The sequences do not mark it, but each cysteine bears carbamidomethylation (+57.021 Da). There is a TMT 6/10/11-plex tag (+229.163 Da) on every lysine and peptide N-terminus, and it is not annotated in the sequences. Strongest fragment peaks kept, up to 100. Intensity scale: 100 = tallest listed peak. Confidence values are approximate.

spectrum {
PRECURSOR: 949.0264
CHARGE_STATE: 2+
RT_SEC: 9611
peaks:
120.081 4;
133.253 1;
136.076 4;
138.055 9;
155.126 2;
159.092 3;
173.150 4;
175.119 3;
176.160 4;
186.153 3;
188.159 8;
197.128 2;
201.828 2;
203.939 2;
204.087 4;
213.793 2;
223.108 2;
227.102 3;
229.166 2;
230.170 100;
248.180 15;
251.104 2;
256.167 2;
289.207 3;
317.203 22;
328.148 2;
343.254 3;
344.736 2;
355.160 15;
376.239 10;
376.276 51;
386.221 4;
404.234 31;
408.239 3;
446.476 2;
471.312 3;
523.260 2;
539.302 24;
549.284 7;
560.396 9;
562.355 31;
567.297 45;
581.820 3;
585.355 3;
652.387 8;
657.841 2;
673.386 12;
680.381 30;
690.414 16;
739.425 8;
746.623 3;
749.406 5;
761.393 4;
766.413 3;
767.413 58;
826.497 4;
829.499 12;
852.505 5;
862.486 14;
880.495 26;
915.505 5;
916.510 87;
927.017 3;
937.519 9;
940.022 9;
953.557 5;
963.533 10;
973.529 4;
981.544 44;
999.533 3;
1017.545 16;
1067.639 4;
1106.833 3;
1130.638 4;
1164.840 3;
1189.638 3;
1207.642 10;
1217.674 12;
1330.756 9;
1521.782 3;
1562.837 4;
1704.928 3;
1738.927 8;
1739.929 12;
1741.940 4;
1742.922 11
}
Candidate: SSYLSLTPEQWK [0.99]
PTMs: only the fixed ones
Formula: C82[13C]8H139N17[15N]2O25
Theoretical neutral mass: 1896.0399 Da
Intensity explained: 77%
Bonds covered: 10 of 11
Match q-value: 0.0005
Observed mass: 1896.038 Da
Order not fixed by the main ion series: P8-E9
Interpreted peaks: y1 376.276, y2 562.355, y3 690.414, y5 916.510, y7 1130.638, y8 1217.674, y9 1330.756, b1 317.203, b2 404.234, b3 567.297, b4 680.381, b5 767.413, b6 880.495, b7 981.544, b9 1207.642, b11 1521.782, y3-NH3 673.386, y11-H2O 1562.837, b2-H2O 386.221, b3-H2O 549.284, b5-H2O 749.406, b6-H2O 862.486, b7-H2O 963.533, b9-H2O 1189.638, a1 289.207, a2 376.239, a3 539.302, a4 652.387, a6 852.505, a7 953.557, prec-H2O++ 940.022, internal SY-CO 223.108, internal PE 227.102, internal SY 251.104, internal TPE 328.148, internal PEQ 355.160, immonium Y 136.076, immonium W 159.092, intact tag 230.170

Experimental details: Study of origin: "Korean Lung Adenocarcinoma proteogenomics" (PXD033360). organism=Homo sapiens. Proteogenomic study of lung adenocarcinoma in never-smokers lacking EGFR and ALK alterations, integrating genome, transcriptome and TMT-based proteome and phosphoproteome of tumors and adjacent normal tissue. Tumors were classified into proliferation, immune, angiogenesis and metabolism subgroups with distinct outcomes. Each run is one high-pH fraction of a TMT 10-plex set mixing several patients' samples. Sample conditions: material: lung tissue; clinical group: never-smoker lung adenocarcinoma without EGFR or ALK alteration; extract: tryptic peptides, high-pH reversed-phase fraction, global proteome; fraction: 13. Proteolytic enzyme: trypsin. MS2 spectra: HCD, acquired on Q Exactive.